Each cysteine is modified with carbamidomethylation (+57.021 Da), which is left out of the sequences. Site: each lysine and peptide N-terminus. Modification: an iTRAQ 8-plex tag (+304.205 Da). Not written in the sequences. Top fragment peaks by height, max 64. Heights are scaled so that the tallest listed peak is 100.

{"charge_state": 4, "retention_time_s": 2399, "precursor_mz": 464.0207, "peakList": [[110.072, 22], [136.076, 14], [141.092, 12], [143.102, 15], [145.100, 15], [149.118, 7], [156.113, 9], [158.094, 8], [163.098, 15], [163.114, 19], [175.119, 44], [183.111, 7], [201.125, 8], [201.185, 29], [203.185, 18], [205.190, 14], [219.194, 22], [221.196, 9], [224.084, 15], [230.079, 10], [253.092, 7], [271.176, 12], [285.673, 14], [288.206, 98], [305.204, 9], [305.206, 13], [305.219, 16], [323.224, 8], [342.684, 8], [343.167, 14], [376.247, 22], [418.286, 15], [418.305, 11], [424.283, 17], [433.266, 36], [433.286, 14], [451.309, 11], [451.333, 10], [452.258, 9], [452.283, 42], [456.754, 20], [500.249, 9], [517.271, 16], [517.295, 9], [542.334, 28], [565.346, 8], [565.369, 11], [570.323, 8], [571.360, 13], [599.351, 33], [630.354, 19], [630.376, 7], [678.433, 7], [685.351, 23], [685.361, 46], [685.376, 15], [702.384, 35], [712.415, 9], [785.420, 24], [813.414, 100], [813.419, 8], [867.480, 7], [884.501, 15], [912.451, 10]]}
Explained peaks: y(1) +R (175.12); y(2) +I (288.21); y(4) +ND (517.27); y(5) +L (630.35); b(1) +A (376.25); b(2) +G (433.27); b(3) +H (570.32); b(3)²⁺ (285.67); b(4) +D (685.36); b(5) +Q (813.41); b(6)²⁺ +V (456.75); y(1)-NH3 (158.09); y(2)-NH3 (271.18); y(4)-NH3 (500.25); y(12)-NH3²⁺ (702.38); a(3) (542.33); a(5) (785.42); ND internal (230.08); HD internal (253.09); H immonium (110.07)
Assignment: AGHDQVVVLLNDIR, 0.99
Modifications: only the fixed ones
Precursor error: +3.4 ppm
Matched intensity: 49%
Bond coverage: 10 of 13
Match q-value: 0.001
Organism: Felis catus
Measured neutral mass: 1852.054 Da

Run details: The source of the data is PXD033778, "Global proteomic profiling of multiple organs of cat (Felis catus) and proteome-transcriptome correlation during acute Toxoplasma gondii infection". Source organism: Felis catus. Peptides were produced with trypsin as the protease. Data acquired on TripleTOF 5600.